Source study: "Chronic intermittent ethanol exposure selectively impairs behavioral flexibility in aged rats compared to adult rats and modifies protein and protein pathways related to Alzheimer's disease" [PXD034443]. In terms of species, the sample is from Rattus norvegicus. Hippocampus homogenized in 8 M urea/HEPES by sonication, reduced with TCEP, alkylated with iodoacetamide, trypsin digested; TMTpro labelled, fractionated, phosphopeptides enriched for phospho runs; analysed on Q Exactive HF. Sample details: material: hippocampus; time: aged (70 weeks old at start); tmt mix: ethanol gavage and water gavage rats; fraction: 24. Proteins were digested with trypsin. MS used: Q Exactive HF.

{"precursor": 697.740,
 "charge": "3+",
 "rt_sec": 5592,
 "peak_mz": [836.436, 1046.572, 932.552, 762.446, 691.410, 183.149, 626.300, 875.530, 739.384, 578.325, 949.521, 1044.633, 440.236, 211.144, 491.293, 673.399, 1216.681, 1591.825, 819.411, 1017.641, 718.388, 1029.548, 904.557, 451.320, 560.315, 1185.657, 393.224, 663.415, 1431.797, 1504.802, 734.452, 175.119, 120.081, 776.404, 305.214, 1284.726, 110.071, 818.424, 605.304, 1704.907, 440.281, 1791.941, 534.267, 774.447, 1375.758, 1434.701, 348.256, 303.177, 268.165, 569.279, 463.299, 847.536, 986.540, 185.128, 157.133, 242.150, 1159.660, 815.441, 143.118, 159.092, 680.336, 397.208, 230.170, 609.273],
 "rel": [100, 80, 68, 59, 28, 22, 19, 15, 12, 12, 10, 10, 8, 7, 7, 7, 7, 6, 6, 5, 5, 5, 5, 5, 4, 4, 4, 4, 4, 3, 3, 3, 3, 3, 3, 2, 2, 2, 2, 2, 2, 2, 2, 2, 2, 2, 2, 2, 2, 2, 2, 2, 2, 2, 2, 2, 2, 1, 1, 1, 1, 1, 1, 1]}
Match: [TMTpro]-WSLALGLPLPLGEHAGR [0.99]
PTMs: a TMTpro tag on the N-terminus; Elemental formula: C91[13C]7H156N24[15N]2O24; Calculated monoisotopic mass: 2090.1961 Da; Neutral mass: 2090.198 Da; Residues whose order the peaks leave open: A15-G16
Fragment matches: 110.071 -> H immonium | 157.133 -> internal-LA-CO | 159.092 -> W immonium | 175.119 -> y1 | 183.149 -> internal-LP-CO | 185.128 -> internal-LA | 211.144 -> internal-LP | 242.150 -> internal-ALG | 268.165 -> internal-GLP | 303.177 -> y3 | 305.214 -> cleaved tag | 397.208 -> internal-PLGE | 440.236 -> y4 | 463.299 -> a1 | 491.293 -> b1 | 534.267 -> internal-PLGEH | 560.315 -> b2-H2O | 569.279 -> y5 | 578.325 -> b2 | 605.304 -> internal-PLGEHA | 609.273 -> y6-NH3 | 626.300 -> y6 | 663.415 -> a3 | 673.399 -> b3-H2O | 691.410 -> b3 | 734.452 -> a4 | 739.384 -> y7 | 762.446 -> b4 | 818.424 -> y8-H2O | 819.411 -> y8-NH3 | 836.436 -> y8 | 847.536 -> a5 | 875.530 -> b5 | 904.557 -> a6 | 932.552 -> b6 | 949.521 -> y9 | 1029.548 -> y10-NH3 | 1046.572 -> y10 | 1159.660 -> y11 | 1216.681 -> y12